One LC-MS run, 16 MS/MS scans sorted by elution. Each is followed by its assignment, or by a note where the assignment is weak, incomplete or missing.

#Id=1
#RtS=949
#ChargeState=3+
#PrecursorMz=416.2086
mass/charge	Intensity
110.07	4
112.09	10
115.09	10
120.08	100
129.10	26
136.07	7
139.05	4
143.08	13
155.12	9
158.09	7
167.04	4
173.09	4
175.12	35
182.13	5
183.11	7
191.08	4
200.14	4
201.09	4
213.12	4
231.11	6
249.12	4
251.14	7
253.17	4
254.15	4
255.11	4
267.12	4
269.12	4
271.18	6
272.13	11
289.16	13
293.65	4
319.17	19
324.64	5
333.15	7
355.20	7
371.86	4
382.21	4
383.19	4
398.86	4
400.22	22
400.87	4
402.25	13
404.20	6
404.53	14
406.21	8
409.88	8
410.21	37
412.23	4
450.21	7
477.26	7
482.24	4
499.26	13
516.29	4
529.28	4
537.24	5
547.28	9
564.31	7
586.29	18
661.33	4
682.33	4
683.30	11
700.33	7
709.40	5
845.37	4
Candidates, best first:
1. KAAEFNSN(-nh3)LNR	75%
Fragment annotation: 112.09 is R-NH3 immonium; 115.09 is internal-AA-CO; 120.08 is F immonium; 143.08 is internal-AA; 158.09 is y1-NH3; 173.09 is internal-AE-CO; 175.12 is y1; 182.13 is b2-H2O; 183.11 is b2-NH3; 200.14 is b2; 201.09 is internal-AE; 253.17 is b3-H2O; 254.15 is b3-NH3; 271.18 is b3; 272.13 is y2-NH3; 289.16 is y2; 293.65 is y5^2; 382.21 is b4-H2O; 383.19 is b4-NH3; 400.22 is b4; 402.25 is y3; 410.21 is p-H2O^3; 482.24 is y4-NH3; 499.26 is y4; 529.28 is b5-H2O; 547.28 is b5; 586.29 is y5; 661.33 is b6; 682.33 is y6-H2O; 683.30 is y6-NH3; 700.33 is y6; 845.37 is b8

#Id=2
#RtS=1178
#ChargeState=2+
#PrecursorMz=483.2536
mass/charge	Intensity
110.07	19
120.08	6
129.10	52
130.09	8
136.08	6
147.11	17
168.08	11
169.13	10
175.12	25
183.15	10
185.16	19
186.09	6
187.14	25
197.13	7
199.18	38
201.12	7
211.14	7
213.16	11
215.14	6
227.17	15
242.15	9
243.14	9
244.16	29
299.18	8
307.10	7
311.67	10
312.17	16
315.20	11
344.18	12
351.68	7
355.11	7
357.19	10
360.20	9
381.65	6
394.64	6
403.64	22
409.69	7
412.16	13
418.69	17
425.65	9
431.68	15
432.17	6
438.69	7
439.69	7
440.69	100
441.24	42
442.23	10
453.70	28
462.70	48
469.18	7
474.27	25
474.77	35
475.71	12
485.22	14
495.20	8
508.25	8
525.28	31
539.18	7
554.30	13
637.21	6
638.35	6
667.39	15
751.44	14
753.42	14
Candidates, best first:
1. NKNPAPPID	60%
Fragment annotation: 243.14 is b2; 311.67 is b6^2; 344.18 is y3; 351.68 is b7-NH3^2; 357.19 is b3; 360.20 is b7^2; 508.25 is b5-NH3; 525.28 is b5

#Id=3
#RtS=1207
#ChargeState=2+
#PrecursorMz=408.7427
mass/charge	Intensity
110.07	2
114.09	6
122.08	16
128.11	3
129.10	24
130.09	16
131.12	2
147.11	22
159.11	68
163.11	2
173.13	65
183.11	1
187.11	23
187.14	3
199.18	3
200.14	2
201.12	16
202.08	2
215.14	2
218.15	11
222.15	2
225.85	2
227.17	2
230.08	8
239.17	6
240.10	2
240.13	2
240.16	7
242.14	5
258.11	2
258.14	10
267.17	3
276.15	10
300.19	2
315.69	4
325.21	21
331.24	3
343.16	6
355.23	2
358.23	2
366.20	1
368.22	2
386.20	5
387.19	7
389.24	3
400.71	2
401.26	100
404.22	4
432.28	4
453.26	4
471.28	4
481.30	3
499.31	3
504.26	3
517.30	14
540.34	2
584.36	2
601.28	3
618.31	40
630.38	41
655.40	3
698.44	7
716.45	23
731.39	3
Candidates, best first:
1. SVILQEK	98%
Elemental formula: C36H65N9O12; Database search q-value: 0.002; Protein's organism: Homo sapiens
Fragment annotation: 129.10 is y1-H2O; 130.09 is y1-NH3; 147.11 is y1; 159.11 is a2; 187.11 is b2; 258.14 is y2-H2O; 276.15 is y2; 300.19 is b3; 315.69 is y5^2; 355.23 is internal-ILQ; 386.20 is y3-H2O; 387.19 is y3-NH3; 404.22 is y3; 517.30 is y4; 630.38 is y5

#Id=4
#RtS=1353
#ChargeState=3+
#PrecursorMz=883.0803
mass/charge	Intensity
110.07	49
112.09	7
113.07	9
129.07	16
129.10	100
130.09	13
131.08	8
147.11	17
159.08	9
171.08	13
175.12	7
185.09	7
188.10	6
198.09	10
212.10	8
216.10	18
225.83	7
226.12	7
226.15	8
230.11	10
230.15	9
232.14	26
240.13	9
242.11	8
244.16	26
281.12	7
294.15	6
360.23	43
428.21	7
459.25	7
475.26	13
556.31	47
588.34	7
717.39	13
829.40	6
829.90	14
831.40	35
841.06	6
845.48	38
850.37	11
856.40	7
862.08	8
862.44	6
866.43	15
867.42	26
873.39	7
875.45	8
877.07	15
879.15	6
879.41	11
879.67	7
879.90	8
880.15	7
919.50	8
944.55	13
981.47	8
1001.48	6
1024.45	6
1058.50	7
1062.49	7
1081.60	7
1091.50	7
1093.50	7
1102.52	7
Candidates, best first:
1. GATNTSNGDTKENEM(ox)HVGSLLN(deam)GRK	90%
Elemental formula: C105H175N35O43S; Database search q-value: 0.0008; Protein's organism: Homo sapiens
Fragment annotation: 110.07 is H immonium; 112.09 is R-NH3 immonium; 129.07 is b2; 129.10 is y1-H2O; 130.09 is y1-NH3; 147.11 is y1; 212.10 is b3-H2O; 230.11 is b3; 360.23 is y3; 475.26 is y4; 588.34 is y5; 845.48 is y8; 877.07 is p-H2O^3; 944.55 is y9; 1001.48 is y18^2; 1058.50 is y19^2; 1081.60 is y10; 1093.50 is y20-NH3^2

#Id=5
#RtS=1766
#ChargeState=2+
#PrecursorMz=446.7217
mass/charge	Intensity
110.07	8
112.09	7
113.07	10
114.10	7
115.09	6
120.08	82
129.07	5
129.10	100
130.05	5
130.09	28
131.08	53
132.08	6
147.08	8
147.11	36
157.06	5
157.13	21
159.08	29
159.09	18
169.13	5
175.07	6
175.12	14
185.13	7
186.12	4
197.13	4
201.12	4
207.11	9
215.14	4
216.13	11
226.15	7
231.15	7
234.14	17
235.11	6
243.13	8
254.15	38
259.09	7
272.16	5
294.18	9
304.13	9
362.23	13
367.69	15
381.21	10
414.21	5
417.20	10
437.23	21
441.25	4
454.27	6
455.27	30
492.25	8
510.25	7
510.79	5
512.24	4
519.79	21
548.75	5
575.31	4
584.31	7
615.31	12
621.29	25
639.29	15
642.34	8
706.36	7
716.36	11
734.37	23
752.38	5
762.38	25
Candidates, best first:
1. SALE(-h2o)EFSK	65%
2. SALEE(-h2o)FSK	10%
The doubt is over which residue is modified.
Fragment annotation for the first candidate: 120.08 is F immonium; 129.10 is y1-H2O; 130.09 is y1-NH3; 131.08 is a2; 132.08 is a2 13C; 147.11 is y1; 157.13 is internal-AL-CO; 159.08 is b2; 185.13 is internal-AL; 207.11 is internal-FS-CO; 216.13 is y2-H2O; 234.14 is y2; 235.11 is internal-FS; 254.15 is b3-H2O; 272.16 is b3; 367.69 is y6^2; 381.21 is y3; 492.25 is y4-H2O; 510.25 is y4; 512.24 is b5; 621.29 is y5; 716.36 is y6-H2O; 734.37 is y6

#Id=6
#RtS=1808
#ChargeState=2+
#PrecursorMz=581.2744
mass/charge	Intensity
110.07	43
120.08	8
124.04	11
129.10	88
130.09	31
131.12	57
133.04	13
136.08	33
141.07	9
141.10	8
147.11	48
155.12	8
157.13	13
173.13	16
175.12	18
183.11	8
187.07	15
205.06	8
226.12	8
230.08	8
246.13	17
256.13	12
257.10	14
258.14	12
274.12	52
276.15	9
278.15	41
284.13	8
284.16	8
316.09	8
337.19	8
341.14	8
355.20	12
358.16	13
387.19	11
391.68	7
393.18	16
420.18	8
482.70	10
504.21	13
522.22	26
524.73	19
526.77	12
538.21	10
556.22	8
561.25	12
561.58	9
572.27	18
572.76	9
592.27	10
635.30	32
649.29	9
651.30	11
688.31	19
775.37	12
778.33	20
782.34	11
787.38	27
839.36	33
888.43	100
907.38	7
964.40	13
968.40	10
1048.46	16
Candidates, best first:
1. LC(cam)TVN(-nh3)SVEEK	70%
Fragment annotation: 129.10 is y1-H2O; 130.09 is y1-NH3; 133.04 is C(cam) immonium; 147.11 is y1; 246.13 is a2; 258.14 is y2-H2O; 274.12 is b2; 276.15 is y2; 358.16 is internal-VEE; 387.19 is y3-H2O; 524.73 is y9^2; 572.27 is p-H2O^2; 572.76 is p-NH3^2; 688.31 is y6; 787.38 is y7; 888.43 is y8; 1048.46 is y9

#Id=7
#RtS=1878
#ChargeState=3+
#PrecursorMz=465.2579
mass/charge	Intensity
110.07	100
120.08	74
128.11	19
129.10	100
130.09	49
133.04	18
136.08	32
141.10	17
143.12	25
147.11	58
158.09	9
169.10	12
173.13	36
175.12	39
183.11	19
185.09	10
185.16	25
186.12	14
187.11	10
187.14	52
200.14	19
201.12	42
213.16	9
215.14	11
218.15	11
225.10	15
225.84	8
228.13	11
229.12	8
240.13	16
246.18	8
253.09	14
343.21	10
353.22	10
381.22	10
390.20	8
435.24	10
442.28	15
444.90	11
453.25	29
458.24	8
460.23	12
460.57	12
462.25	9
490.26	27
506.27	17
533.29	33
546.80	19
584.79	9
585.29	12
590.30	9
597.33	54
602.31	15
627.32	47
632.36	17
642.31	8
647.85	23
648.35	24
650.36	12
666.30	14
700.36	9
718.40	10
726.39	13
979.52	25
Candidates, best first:
1. VTTLGGFAK(cam)VSEK	70%
Fragment annotation: 120.08 is F immonium; 129.10 is y1-H2O; 130.09 is y1-NH3; 147.11 is y1; 173.13 is a2; 183.11 is b2-H2O; 201.12 is b2; 228.13 is internal-LGG; 462.25 is y4; 490.26 is y9^2; 546.80 is y10^2; 597.33 is y11^2; 647.85 is y12^2; 648.35 is y12^2 13C; 718.40 is y6; 979.52 is y9

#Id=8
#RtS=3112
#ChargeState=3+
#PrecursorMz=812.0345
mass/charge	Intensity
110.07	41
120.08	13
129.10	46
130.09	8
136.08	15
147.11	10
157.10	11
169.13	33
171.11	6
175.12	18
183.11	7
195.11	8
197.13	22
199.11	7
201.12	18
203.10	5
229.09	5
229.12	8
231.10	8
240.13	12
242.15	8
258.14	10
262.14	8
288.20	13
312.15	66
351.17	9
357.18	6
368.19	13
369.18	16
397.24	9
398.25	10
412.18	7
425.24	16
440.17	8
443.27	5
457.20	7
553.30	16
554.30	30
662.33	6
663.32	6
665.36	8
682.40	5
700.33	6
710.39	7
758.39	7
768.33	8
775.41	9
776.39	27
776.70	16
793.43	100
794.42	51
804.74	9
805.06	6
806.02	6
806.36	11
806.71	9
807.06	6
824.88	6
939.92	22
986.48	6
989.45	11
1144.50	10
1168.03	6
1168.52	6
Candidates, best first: no peptide assigned

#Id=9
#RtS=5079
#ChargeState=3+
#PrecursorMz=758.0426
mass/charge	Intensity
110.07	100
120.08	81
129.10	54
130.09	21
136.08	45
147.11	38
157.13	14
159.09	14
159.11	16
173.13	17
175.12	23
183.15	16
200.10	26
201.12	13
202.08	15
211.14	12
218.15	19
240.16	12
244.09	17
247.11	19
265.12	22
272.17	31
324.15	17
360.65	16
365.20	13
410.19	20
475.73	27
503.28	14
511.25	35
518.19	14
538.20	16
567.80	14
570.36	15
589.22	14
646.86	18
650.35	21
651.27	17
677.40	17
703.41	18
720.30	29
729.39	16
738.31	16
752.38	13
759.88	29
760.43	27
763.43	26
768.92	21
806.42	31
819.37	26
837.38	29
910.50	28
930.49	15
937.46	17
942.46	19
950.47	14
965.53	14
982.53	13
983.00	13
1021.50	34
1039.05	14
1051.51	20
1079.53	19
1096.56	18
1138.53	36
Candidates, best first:
1. (carb)-HENNLSVLAISNMEASSTLAK	70%
Fragment annotation: 110.07 is H immonium; 129.10 is y1-H2O; 130.09 is y1-NH3; 147.11 is y1; 201.12 is y2-NH3; 202.08 is internal-SN; 218.15 is y2; 244.09 is internal-EN; 360.65 is b6-H2O^2; 410.19 is b7-H2O^2; 475.73 is b8^2; 511.25 is b9^2; 538.20 is b4; 567.80 is b10^2; 651.27 is b5; 720.30 is b6-H2O; 738.31 is b6; 752.38 is p-NH3^3; 806.42 is y8; 819.37 is b7-H2O; 837.38 is b7; 937.46 is y9; 950.47 is b8; 1021.50 is b9; 1051.51 is y10; 1138.53 is y11

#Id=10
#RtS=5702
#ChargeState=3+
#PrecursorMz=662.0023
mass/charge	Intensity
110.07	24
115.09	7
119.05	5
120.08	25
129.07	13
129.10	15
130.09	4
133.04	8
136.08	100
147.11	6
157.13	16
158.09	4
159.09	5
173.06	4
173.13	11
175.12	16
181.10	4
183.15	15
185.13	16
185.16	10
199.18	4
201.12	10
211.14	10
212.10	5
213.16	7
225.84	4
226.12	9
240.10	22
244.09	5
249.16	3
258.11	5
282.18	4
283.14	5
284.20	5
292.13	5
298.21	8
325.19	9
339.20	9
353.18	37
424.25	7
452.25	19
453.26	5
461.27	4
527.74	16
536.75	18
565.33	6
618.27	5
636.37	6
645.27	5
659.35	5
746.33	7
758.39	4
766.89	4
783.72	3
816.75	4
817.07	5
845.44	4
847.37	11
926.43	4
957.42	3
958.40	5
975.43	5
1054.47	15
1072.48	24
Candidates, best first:
1. (pyro)-EQLVLALYPQTTC(cam)FYR	70%
Fragment annotation: 120.08 is F immonium; 133.04 is C(cam) immonium; 136.08 is Y immonium; 157.13 is internal-LA-CO; 158.09 is y1-NH3; 175.12 is y1; 185.13 is internal-LA; 185.16 is internal-LV-CO; 212.10 is a2; 213.16 is internal-LV; 226.12 is internal-PQ; 240.10 is b2; 284.20 is internal-VLA; 298.21 is internal-LAL; 325.19 is a3; 353.18 is b3; 424.25 is a4; 452.25 is b4; 461.27 is internal-LALY; 527.74 is y8-H2O^2; 536.75 is y8^2; 565.33 is b5; 618.27 is y9^2; 636.37 is b6; 645.27 is y4; 746.33 is y5; 766.89 is y12^2; 847.37 is y6; 957.42 is y7-H2O; 958.40 is y7-NH3; 975.43 is y7; 1054.47 is y8-H2O; 1072.48 is y8

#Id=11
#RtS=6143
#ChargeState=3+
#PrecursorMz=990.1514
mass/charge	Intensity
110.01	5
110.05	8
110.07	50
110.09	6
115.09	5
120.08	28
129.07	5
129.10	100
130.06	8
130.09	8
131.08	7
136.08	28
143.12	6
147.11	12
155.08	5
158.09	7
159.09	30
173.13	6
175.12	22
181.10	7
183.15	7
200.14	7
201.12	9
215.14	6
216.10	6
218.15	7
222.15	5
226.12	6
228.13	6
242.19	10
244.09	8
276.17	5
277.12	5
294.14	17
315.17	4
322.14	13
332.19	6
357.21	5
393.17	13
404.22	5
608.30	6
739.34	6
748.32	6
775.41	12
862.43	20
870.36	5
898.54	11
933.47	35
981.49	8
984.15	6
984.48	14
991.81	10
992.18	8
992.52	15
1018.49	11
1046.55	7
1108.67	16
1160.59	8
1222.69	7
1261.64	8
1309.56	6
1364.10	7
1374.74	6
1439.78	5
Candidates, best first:
1. KEN(deam)C(cam)TLQFESAWVLTNIASGNSLQTR	70%
2. KENC(cam)TLQ(deam)FESAWVLTNIASGNSLQTR	10%
The doubt is over which residue is modified.
Fragment annotation for the first candidate: 120.08 is F immonium; 158.09 is y1-NH3; 159.09 is W immonium; 175.12 is y1; 216.10 is internal-ASG; 276.17 is y2; 315.17 is internal-NSL; 404.22 is y3; 748.32 is b12^2; 775.41 is y7; 862.43 is y8; 933.47 is y9; 984.15 is p-H2O^3; 984.48 is p-NH3^3; 1018.49 is b17^2; 1046.55 is y10; 1160.59 is y11; 1261.64 is y12; 1309.56 is b11; 1374.74 is y13

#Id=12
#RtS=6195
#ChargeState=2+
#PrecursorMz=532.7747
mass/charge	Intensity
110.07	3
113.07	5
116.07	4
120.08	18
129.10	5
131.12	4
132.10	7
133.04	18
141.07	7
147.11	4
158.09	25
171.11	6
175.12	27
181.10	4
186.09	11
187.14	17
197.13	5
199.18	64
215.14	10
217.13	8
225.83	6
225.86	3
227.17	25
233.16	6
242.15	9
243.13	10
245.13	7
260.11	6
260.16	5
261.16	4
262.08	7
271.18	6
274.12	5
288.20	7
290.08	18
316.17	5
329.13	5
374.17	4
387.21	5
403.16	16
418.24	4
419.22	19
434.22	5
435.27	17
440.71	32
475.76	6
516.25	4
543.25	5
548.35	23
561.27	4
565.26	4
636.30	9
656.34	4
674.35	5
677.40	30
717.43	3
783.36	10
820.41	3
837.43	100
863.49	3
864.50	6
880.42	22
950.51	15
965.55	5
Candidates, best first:
1. TLMNTIMQL	90%
Elemental formula: C45H81N11O14S2; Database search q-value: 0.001
Fragment annotation: 132.10 is y1; 187.14 is a2; 197.13 is b2-H2O; 215.14 is b2; 242.15 is y2-H2O; 243.13 is y2-NH3; 260.16 is y2; 374.17 is y3-NH3; 543.25 is b5-H2O; 561.27 is b5; 656.34 is b6-H2O; 674.35 is b6

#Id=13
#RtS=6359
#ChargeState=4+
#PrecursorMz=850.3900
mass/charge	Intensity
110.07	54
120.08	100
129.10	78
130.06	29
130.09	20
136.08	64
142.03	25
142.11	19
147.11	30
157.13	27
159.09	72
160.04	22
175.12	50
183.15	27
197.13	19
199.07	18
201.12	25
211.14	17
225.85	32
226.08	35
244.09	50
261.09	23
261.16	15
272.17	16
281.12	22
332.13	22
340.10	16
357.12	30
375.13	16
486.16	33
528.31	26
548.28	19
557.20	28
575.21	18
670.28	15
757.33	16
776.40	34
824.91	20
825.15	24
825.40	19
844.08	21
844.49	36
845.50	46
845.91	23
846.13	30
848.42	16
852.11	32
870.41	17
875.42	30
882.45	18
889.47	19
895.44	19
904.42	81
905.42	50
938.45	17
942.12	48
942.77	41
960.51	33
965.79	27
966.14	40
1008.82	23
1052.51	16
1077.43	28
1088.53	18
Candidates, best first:
1. ENMEAISPLKN(deam)GM(ox)VEDWDSFQAILDHTYK	55%
Fragment annotation: 110.07 is H immonium; 120.08 is F immonium; 129.10 is y1-H2O; 130.09 is y1-NH3; 136.08 is Y immonium; 147.11 is y1; 159.09 is W immonium; 183.15 is internal-PL-CO; 201.12 is internal-IS; 211.14 is internal-PL; 226.08 is b2-H2O; 244.09 is b2; 261.09 is internal-ME; 332.13 is internal-MEA; 357.12 is b3-H2O; 375.13 is b3; 486.16 is b4-H2O; 548.28 is y4; 557.20 is b5-H2O; 575.21 is b5; 670.28 is b6-H2O; 757.33 is b7-H2O; 776.40 is y6; 845.91 is p-H2O^4; 846.13 is p-NH3^4; 875.42 is y22^3; 889.47 is y7; 904.42 is y23^3; 942.12 is y24^3; 960.51 is y8; 965.79 is y25^3; 1008.82 is y26^3; 1052.51 is y27^3

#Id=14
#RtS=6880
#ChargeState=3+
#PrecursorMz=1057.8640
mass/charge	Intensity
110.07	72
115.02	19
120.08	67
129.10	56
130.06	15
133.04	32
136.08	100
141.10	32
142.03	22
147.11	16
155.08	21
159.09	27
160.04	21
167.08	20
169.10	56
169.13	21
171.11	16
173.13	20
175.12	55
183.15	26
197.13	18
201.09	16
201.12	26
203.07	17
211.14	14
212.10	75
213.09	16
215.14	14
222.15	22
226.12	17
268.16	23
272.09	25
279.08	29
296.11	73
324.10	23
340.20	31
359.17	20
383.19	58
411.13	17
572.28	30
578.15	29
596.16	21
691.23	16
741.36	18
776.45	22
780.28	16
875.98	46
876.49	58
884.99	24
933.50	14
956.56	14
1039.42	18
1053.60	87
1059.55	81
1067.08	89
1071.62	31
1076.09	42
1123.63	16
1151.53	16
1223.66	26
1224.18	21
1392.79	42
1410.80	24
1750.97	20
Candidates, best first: unassigned

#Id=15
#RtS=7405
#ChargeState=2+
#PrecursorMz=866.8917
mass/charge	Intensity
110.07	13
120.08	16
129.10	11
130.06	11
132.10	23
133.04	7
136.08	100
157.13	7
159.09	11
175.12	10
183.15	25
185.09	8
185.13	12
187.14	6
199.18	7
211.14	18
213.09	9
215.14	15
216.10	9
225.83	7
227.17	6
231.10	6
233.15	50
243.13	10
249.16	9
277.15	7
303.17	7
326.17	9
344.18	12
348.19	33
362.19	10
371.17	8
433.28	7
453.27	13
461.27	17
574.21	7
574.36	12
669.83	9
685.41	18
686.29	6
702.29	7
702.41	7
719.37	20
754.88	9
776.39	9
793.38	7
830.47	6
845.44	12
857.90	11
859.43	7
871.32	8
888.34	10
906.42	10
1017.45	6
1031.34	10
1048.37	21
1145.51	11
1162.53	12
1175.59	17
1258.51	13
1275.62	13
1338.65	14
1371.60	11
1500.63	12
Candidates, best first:
1. NTGDADQWC(cam)PLLETL	99%
Elemental formula: C74H113N19O27S; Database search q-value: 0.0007; Protein's organism: Homo sapiens
Fragment annotation: 132.10 is y1; 133.04 is C(cam) immonium; 159.09 is W immonium; 215.14 is y2-H2O; 216.10 is b2; 233.15 is y2; 344.18 is y3-H2O; 362.19 is y3; 371.17 is internal-C(cam)PL; 453.27 is internal-PLLE; 574.21 is b6; 685.41 is y6; 845.44 is y7; 871.32 is b8-NH3; 888.34 is b8; 1048.37 is b9; 1258.51 is b11; 1371.60 is b12; 1500.63 is b13

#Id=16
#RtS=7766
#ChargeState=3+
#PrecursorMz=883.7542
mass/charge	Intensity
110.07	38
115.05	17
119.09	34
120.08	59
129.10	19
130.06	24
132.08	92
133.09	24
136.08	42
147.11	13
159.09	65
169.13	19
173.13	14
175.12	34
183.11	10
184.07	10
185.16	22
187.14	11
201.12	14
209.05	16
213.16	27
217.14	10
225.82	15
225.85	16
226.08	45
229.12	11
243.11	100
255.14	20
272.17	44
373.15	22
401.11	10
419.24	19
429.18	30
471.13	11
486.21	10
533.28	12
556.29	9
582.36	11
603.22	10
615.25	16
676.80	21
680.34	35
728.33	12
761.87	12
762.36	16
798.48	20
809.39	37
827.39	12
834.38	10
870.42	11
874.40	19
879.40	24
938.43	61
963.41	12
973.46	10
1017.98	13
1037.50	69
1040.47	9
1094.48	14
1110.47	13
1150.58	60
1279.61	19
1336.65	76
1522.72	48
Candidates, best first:
1. VLLFC(cam)QMTSLMTIM(ox)EDYFAYR picked at isotope +1	30%
2. VLLFC(cam)QMTSLM(ox)TIMEDYFAYR picked at isotope +1	15%
The doubt is over which residue is modified.
Fragment annotation for the first candidate: 120.08 is F immonium; 136.08 is Y immonium; 175.12 is y1; 185.16 is a2; 213.16 is b2; 556.29 is y4; 728.33 is y11^2; 834.38 is y6; 963.41 is y7; 1110.47 is y8

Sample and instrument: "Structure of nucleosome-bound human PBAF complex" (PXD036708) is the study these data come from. Sample source (organism): Homo sapiens. Recorded for this sample: strain: Expi293F; material: purified recombinant PBAF complex bound to acetylated nucleosome; treatment: DSS cross-linking with ADP-BeF3. For digestion, trypsin was used. Mass spectrometer Q Exactive, fragmentation HCD.